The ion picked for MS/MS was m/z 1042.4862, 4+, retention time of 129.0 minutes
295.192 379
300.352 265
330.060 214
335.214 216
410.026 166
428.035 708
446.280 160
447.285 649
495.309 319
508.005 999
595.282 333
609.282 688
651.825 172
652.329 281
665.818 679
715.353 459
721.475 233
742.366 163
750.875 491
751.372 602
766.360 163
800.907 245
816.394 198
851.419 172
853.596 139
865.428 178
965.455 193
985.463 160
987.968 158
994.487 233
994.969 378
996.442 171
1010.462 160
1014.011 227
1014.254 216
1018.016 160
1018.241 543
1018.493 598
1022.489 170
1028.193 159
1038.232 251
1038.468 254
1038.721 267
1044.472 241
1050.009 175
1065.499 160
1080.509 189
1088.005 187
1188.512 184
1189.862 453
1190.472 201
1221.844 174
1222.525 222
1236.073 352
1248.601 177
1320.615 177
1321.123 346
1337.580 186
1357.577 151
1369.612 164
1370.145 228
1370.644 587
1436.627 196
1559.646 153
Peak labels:
295.192  y3 +SGK(+4.03)
495.309  y5 +SI
721.475  y7 +LL
853.596  y8 +K(+4.03)
1369.612  y24^2+
1080.509  b11
609.282  b12^2+ +H
665.818  b13^2+ +L
715.353  b14^2+ +V
750.875  b15^2+ +A
1022.489  b20^2+
1320.615  b36^3+
1370.145  y25-H3PO4^2+
742.366  b15-NH3^2+
1038.232  precursor-NH3^4+
751.372  b15^2+ 13C
1370.644  y25-H3PO4^2+ 13C
Suggested sequence: C(+57.02)GSGPVHISGQHLVAVEEDAES(+79.97)EDEEEEDVK(+4.03)LLSISGK(+4.03)
Match probability: 90%
Precursor error: +0.7 ppm
Protein: Nucleophosmin (NPM1, P06748)
Location: 104-141
Precursor neutral mass: 4165.916 Da

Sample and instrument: Organism(s): Homo sapiens. The proteins were cleaved with trypsin. Mass spectrometer Q Exactive HF-X, fragmentation HCD.